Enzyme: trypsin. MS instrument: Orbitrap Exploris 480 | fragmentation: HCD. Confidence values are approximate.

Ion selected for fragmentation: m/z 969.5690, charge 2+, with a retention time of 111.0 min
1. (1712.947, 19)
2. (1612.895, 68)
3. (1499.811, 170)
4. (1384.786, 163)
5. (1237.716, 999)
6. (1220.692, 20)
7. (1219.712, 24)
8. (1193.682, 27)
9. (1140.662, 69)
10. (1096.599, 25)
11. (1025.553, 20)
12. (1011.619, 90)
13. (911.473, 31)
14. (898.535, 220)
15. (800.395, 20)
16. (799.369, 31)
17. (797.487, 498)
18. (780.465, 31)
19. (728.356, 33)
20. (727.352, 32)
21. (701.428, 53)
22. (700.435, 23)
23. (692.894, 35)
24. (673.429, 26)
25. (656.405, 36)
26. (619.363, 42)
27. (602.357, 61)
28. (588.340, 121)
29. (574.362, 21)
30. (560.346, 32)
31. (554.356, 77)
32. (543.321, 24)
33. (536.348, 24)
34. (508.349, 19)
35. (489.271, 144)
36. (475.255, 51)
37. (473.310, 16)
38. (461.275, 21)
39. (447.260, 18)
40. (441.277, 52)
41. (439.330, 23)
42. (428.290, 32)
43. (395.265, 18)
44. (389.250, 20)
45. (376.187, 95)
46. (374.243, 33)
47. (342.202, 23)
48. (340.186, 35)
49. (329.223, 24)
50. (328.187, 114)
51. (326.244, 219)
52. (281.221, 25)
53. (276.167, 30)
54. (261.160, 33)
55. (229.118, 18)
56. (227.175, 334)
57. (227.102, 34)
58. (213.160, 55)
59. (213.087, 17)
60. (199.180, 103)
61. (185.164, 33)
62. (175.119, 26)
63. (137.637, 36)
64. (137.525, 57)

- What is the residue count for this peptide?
  Number of residues: 17.

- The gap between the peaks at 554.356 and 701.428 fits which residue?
  A residue mass of 147.068, that of phenylalanine (F), matches the observed gap of 147.072.

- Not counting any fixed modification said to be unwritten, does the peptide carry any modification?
  No modifications to list.

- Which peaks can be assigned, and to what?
  175.119 y1 +R
276.167 y2 +T
389.250 y3 +I
700.435 y6 +PTL
797.487 y7 +P
898.535 y8 +T
1011.619 y9 +L
1140.662 y10 +E
1237.716 y11 +P
619.363 y11(2+)
1384.786 y12 +F
692.894 y12(2+)
1499.811 y13 +D
1612.895 y14 +L
227.175 b2 +LL
326.244 b3 +V
439.330 b4 +L
554.356 b5 +D
701.428 b6 +F
1219.712 y11-H2O
536.348 b5-H2O
780.465 b7-H2O
1220.692 b11-H2O
199.180 a2
673.429 a6
185.164 internal LV-CO
213.160 internal LV
227.102 internal PE
229.118 internal LD
328.187 internal VLD
340.186 internal PEL
376.187 internal LDF
475.255 internal VLDF

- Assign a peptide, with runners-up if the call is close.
  #1 LLVLDFPELTPPTLITR, probability 99%